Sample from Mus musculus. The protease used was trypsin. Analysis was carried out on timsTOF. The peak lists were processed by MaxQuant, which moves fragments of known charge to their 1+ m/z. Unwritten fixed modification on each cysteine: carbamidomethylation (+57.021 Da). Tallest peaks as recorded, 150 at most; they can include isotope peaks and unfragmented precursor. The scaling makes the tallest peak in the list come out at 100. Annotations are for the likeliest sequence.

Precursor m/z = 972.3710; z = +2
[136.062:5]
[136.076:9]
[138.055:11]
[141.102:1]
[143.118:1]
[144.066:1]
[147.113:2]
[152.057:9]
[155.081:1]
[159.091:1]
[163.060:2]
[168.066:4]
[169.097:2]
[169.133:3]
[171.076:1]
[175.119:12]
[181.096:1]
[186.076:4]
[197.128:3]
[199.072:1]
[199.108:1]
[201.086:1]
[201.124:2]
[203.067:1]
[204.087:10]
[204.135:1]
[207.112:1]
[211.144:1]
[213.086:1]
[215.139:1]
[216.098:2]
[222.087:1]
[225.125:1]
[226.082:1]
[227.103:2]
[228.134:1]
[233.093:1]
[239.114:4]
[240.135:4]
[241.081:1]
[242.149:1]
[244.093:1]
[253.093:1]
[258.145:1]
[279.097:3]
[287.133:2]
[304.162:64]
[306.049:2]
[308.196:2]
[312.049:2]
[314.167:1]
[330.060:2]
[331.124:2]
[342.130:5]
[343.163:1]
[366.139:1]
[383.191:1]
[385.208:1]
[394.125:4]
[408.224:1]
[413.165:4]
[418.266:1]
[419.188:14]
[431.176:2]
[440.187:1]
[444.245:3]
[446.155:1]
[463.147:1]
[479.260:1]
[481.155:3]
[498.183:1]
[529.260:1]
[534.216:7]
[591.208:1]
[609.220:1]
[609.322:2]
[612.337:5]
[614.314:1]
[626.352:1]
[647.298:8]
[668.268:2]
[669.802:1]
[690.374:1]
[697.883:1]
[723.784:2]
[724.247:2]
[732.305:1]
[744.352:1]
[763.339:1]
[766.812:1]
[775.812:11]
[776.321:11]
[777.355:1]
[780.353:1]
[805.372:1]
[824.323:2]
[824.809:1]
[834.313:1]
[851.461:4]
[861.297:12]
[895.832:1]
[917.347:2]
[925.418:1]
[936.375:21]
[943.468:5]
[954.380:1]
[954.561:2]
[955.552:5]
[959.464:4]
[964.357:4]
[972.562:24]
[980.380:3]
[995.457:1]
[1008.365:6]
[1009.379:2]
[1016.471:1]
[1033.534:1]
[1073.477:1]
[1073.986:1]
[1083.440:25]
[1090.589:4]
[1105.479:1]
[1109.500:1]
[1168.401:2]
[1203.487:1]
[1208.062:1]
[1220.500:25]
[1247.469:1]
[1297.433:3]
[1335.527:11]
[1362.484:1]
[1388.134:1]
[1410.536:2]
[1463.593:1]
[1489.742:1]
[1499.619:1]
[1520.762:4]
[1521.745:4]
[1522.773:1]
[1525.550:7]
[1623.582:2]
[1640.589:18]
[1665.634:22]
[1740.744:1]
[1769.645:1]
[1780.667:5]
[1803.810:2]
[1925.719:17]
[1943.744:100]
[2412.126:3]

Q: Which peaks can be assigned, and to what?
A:
* 175.12 = y1
* 304.16 = y2
* 419.19 = y3
* 534.22 = y4
* 647.30 = y5
* 936.38 = y7
* 1083.44 = y8
* 1220.50 = y9
* 1335.53 = y10
* 668.27 = y10++
* 1463.59 = y11
* 732.31 = y11++
* 775.81 = y12++
* 1665.63 = y13
* 1780.67 = y14
* 279.10 = b2
* 394.13 = b3
* 481.16 = b4
* 609.22 = b5
* 724.25 = b6
* 861.30 = b7
* 1008.37 = b8
* 1168.40 = b9
* 1297.43 = b10
* 1410.54 = b11
* 1525.55 = b12
* 1640.59 = b13
* 1769.65 = b14
* 287.13 = y2-NH3
* 1203.49 = y9-NH3
* 723.78 = y11-NH3++
* 766.81 = y12-H2O++
* 824.32 = y13-H2O++
* 824.81 = y13-NH3++
* 463.15 = b4-H2O
* 591.21 = b5-H2O
* 980.38 = a8
* 1943.74 = prec
* 203.07 = int. DS
* 216.10 = int. SQ
* 244.09 = int. QD
* 253.09 = int. DH
* 331.12 = int. DSQ
* 446.16 = int. DDSQ
* 136.08 = imm Y
* 776.32 = y12++ isotope

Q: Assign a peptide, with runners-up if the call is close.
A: YDDSQDHFCELDDER (99%)

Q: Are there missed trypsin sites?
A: Missed cleavages: none.

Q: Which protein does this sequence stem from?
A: ERO1-like protein beta (Ero1b, Q8R2E9), residues 157 to 171.

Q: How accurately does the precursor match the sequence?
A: Computed m/z 972.3711, giving -0.1 ppm error.